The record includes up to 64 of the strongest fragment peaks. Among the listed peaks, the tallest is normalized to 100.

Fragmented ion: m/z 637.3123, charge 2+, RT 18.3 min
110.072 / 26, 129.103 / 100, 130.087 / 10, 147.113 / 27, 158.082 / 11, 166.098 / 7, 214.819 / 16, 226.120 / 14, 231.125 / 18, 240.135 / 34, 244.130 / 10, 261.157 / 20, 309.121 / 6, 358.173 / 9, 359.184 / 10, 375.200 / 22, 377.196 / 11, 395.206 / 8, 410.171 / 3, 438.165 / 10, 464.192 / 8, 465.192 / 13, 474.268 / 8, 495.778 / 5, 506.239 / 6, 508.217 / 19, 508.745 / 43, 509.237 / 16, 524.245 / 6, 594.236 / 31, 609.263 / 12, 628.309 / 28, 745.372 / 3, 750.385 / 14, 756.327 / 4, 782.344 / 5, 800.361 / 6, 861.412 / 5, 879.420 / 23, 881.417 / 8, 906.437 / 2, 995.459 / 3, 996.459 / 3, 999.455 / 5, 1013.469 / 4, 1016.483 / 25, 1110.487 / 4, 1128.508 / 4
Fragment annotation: 147.11 y1, 261.16 y2, 375.20 y3, 474.27 y4, 750.39 y6, 879.42 y7, 1016.48 y8, 508.75 y8^2+, 395.21 b3, 524.25 b4, 800.36 b6, 1013.47 b8, 129.10 y1-H2O, 130.09 y1-NH3, 244.13 y2-NH3, 358.17 y3-NH3, 861.41 y7-H2O, 999.46 y8-NH3, 240.14 b2-H2O, 377.20 b3-H2O, 506.24 b4-H2O, 782.34 b6-H2O, 881.42 b7-H2O, 995.46 b8-H2O, 1110.49 b9-NH3, 628.31 prec-H2O^2+, 110.07 imm H, 996.46 b8-H2O isotope
Sequence: EKHEEFVNNK (prob. 0.99)
Modified residues: none; Chemical formula: C55H84N16O19; Monoisotopic mass: 1272.6099 Da; Bonds covered: 7 of 9; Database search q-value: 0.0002; From protein: Peroxiredoxin (PF3D7_1027300, Q8IJD0); Protein positions: 65-74; Taxon: Plasmodium falciparum; Observed mass: 1272.610 Da; Order not shown by the fragments: E1-K2, E5-F6

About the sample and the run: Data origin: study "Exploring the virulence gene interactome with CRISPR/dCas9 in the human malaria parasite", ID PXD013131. The material is from Plasmodium falciparum 3D7. Recorded for this sample: strain: 3D7. Proteins were digested with trypsin. How were the spectra acquired? On Q Exactive HF-X, using HCD.